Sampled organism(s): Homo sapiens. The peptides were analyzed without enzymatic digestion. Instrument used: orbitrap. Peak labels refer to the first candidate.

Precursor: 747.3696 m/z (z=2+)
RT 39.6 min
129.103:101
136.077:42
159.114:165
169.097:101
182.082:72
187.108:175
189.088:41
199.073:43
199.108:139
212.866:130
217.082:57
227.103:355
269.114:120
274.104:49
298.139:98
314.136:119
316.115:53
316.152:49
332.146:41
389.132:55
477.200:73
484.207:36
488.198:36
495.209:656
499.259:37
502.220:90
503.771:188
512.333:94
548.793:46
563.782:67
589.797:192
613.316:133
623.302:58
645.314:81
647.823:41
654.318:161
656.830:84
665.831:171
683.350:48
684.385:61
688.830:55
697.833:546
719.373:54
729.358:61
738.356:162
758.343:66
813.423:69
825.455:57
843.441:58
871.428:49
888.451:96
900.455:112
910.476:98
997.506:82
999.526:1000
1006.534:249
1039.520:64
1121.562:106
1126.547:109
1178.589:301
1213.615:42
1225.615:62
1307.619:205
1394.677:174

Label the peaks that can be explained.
{"136.077": "Y immonium", "159.114": "a2", "169.097": "b2-H2O", "182.082": "y1", "187.108": "b2", "189.088": "int SE-CO", "199.073": "int SE-H2O", "199.108": "int PE-CO", "217.082": "int SE", "227.103": "int PE", "269.114": "y2", "274.104": "int SEG", "298.139": "b3-H2O", "314.136": "int PES", "316.152": "b3", "389.132": "int SEGD", "477.200": "y4-H2O", "488.198": "b5", "495.209": "y4", "503.771": "y9^2", "548.793": "b11^2", "589.797": "y11^2", "613.316": "b12^2", "623.302": "y5", "645.314": "y12-H2O^2", "647.823": "b13-H2O^2", "654.318": "y12^2", "656.830": "b13^2", "688.830": "y13-H2O^2", "697.833": "y13^2", "738.356": "prec-H2O^2", "758.343": "b8", "871.428": "b9", "999.526": "b10", "1006.534": "y9", "1121.562": "y10", "1178.589": "y11", "1225.615": "b12", "1307.619": "y12"}

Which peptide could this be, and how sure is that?
VSEGDGGRLKPESY (high)

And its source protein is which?
Programmed cell death protein 4 (PDCD4, Q53EL6), residues 456 to 469.

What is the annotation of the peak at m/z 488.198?
m/z 488.198 is due to b5, that is, the first 5 residues (VSEGD), charge 1+.